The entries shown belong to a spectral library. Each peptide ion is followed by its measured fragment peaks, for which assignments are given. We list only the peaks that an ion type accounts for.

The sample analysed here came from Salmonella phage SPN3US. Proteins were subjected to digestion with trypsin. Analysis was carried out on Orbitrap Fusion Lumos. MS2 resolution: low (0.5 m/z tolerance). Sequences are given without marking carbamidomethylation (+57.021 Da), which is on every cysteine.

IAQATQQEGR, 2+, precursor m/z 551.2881
157.1 35 a(2) or y(1)-18
175.2 42 y(1)
185.2 32 b(2)
232.2 31 y(2)
313.2 30 b(3)
361.2 22 y(3)
450.3 69 y(8)-18^2
459.3 12 y(8)^2
489.2 37 y(4)
617.2 26 y(5)
718.3 69 y(6)
789.3 100 y(7)
790.4 13 y(7) isotope
900.3 16 y(8)-17
917.4 48 y(8)
988.4 28 y(9)
Match probability: 0.99

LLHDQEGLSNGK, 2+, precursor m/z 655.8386
110.1 68 H immonium
129.1 17 y(1)-18
147.2 13 y(1)
186.1 5 y(2)-18
199.2 20 a(2)
204.1 24 y(2)
209.2 5 b(2)-18
301.2 12 y(3)-17
318.2 16 y(3)
346.2 9 b(3)-18
364.2 27 b(3)
388.2 10 y(4)-17
405.2 21 y(4)
479.2 10 b(4)
542.8 100 y(10)^2
575.3 16 y(6)
599.3 11 y(11)^2
647.0 11 parent-18^2
704.3 10 y(7)
736.4 6 b(6)
793.3 10 b(7)
815.3 11 y(8)-17
832.4 13 y(8)
906.5 7 b(8)
930.4 8 y(9)-17
947.4 38 y(9)
1084.5 14 y(10)
1197.4 8 y(11)
Match probability: 0.99

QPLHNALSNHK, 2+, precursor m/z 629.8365
110.0 41 H immonium
129.2 8 y(1)-18
147.1 9 y(1)
208.1 13 b(2)-18
266.1 8 y(2)-18
284.2 13 y(2)
321.2 4 b(3)-18
339.2 6 b(3)
398.2 3 y(3)
431.3 14 b(8)^2
458.3 2 b(4)-18
459.2 11 b(4)-17
460.7 17 y(8)^2
467.2 2 y(4)-18
468.2 3 y(4)-17
476.3 2 b(4)
485.2 9 y(4)
556.9 16 b(10)^2 or y(10)-18^2
566.0 3 y(10)^2
598.4 7 y(5)
621.0 100 parent-18^2
643.3 3 b(6)-18
644.3 13 b(6)-17
652.3 3 y(6)-17
669.3 10 y(6)
757.4 7 b(7)-17
765.5 3 y(7)-18
766.4 8 y(7)-17
783.4 18 y(7)
843.5 3 b(8)-18
920.4 5 y(8)
957.4 10 b(9)-18
958.5 15 b(9)-17
959.4 3 b(9)-17 isotope
1033.6 10 y(9)
1095.6 3 b(10)-17
Match probability: 0.99